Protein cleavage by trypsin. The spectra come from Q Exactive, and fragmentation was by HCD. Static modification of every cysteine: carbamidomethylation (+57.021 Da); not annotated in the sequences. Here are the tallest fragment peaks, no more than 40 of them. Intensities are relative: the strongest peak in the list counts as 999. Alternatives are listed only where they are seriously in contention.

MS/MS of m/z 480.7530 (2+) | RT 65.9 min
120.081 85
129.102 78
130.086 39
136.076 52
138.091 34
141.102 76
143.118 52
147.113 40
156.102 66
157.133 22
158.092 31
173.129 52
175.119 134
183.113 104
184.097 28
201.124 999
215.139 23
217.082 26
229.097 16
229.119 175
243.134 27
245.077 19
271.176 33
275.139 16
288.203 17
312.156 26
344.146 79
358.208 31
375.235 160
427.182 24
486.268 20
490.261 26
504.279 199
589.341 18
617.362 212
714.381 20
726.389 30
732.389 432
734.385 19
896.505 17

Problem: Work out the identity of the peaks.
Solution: 175.119 y1 +R | 288.203 y2 +I | 375.235 y3 +S | 504.279 y4 +E | 617.362 y5 +I | 732.389 y6 +D | 229.119 b2 +DL | 344.146 b3 +D | 158.092 y1-17 | 271.176 y2-17 | 358.208 y3-17 | 486.268 y4-18 | 714.381 y6-18 | 201.124 a2 | 215.139 int. IE-28 | 217.082 int. ES | 243.134 int. IE

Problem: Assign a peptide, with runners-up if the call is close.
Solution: DLDIESIR (prob. 99%)

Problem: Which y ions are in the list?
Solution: y1, y2, y3, y4, y5 and y6.